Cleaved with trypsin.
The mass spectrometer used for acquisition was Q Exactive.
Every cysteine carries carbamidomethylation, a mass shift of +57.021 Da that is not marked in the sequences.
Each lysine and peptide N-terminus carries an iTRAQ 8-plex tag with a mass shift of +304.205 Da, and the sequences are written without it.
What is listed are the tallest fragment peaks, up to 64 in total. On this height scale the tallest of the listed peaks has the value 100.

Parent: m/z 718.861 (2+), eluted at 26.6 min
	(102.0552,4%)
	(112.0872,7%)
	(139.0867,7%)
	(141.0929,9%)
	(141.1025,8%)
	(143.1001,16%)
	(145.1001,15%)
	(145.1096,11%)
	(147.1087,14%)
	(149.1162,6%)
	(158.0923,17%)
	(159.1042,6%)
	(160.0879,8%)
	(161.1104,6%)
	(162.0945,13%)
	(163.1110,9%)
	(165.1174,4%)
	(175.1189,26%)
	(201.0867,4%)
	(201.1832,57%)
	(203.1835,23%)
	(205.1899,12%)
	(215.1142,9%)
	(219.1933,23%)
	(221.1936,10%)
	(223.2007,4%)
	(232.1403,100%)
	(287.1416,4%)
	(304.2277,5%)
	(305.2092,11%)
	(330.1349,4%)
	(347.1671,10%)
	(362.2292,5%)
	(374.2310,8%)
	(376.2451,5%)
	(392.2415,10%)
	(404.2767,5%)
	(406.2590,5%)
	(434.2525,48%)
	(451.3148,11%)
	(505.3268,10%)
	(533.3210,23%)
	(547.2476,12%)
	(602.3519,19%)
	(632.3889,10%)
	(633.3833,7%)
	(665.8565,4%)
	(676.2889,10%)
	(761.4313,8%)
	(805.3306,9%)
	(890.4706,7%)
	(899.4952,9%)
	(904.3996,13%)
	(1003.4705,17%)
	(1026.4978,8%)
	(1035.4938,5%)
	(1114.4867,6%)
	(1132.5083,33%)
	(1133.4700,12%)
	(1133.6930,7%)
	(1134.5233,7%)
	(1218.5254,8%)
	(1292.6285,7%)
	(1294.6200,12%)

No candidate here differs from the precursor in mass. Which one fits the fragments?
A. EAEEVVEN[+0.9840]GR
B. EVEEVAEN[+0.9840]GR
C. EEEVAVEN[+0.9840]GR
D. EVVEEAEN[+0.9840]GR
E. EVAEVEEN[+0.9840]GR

The peptide is EVVEEAEN[+0.9840]GR (D). The matched b and y ions number 5 for A, 9 for B, 5 for C, 13 for D and 7 for E.

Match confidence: secure, 99%
Peak annotations: 102.0552 immonium E; 112.0872 immonium R-17; 158.0923 y1-17; 175.1189 y1; 201.0867 int EA; 215.1142 y2-17; 232.1403 y2; 330.1349 y3-17; 347.1671 y3; 406.2590 a1; 434.2525 b1; 505.3268 a2; 533.3210 b2; 547.2476 y5; 632.3889 b3; 676.2889 y6; 761.4313 b4; 805.3306 y7; 890.4706 b5; 904.3996 y8; 1003.4705 y9